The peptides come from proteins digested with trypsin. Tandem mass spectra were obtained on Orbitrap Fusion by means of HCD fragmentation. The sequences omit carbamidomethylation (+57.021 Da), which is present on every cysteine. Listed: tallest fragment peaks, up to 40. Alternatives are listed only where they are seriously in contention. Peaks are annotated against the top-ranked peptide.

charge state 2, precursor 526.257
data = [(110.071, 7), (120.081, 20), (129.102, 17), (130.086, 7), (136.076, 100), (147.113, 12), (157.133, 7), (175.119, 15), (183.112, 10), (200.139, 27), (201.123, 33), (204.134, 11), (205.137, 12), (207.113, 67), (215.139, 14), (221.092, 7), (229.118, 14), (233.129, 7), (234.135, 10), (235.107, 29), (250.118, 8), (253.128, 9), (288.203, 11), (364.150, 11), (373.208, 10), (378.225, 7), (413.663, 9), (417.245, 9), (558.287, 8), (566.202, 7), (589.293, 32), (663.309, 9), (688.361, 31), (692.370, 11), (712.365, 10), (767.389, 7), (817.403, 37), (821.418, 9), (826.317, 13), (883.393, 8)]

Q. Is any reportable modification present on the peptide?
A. The answer is no.

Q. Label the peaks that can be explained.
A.
y1: 175.119
y2: 288.203
y3: 417.245
y5: 589.293
y6: 688.361
y7: 817.403
b2: 235.107
b3: 364.150
a2: 207.113
int. EV-CO: 201.123
int. EV: 229.118
Y immonium: 136.076

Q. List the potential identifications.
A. AYEVGDEIR
Match confidence: very strong, 99%

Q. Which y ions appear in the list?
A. y1, y2, y3, y5, y6 and y7.

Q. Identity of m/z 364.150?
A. Ion: b3. m/z: 364.150. Corresponds to the first 3 residues (AYE), charge 1+.

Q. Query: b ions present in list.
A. b2 and b3.

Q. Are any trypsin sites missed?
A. No.